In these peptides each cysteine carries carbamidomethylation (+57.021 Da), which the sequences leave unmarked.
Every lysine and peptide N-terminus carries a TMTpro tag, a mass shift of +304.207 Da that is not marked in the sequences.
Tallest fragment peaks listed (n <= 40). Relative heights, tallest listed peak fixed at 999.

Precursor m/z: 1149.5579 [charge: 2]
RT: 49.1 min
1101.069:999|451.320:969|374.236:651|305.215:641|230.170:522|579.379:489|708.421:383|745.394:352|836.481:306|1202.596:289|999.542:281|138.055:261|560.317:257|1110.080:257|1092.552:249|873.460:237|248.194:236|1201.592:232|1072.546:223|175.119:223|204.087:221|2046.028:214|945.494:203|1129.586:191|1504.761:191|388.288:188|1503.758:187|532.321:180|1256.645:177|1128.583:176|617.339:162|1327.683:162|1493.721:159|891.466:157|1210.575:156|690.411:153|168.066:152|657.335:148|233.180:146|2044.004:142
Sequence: S(ph)WGQQAQEYQEQK [very strong, 99%]
Monoisotopic mass: 2297.0975 Da
Precursor mass error: +1.6 ppm
Bond coverage: 8 of 12
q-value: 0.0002
Neutral mass: 2297.101 Da
Residues whose order the peaks leave open: S1-Q5
What each peak is:
1101.069:999 <?>|451.320:969 <y1>|374.236:651 <?>|305.215:641 <cleaved tag>|230.170:522 <?>|579.379:489 <y2>|708.421:383 <y3>|745.394:352 <b4-H3PO4>|836.481:306 <y4>|1202.596:289 <b8-H3PO4 isotope>|999.542:281 <y5>|138.055:261 <?>|560.317:257 <b2-H3PO4>|1110.080:257 <?>|1092.552:249 <?>|873.460:237 <b5-H3PO4>|248.194:236 <?>|1201.592:232 <b8-H3PO4>|1072.546:223 <b7-H3PO4>|175.119:223 <?>|204.087:221 <?>|2046.028:214 <?>|945.494:203 <?>|1129.586:191 <y6 isotope>|1504.761:191 <?>|388.288:188 <?>|1503.758:187 <?>|532.321:180 <?>|1256.645:177 <y7>|1128.583:176 <y6>|617.339:162 <b3-H3PO4>|1327.683:162 <y8>|1493.721:159 <?>|891.466:157 <?>|1210.575:156 <?>|690.411:153 <y3-H2O>|168.066:152 <?>|657.335:148 <?>|233.180:146 <?>|2044.004:142 <?>

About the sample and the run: Species sampled: Homo sapiens. Sample conditions: strain: HEC-50B; material: cells; time: 12 days culture; extract: phosphopeptides (Fe-NTA enrichment); mixed conditions: wild type and MAPK14 knockout, 2D monolayer and 3D spheroid; fraction: 1. Digestion protease: trypsin. Instrument and fragmentation method: Orbitrap Exploris 480, HCD.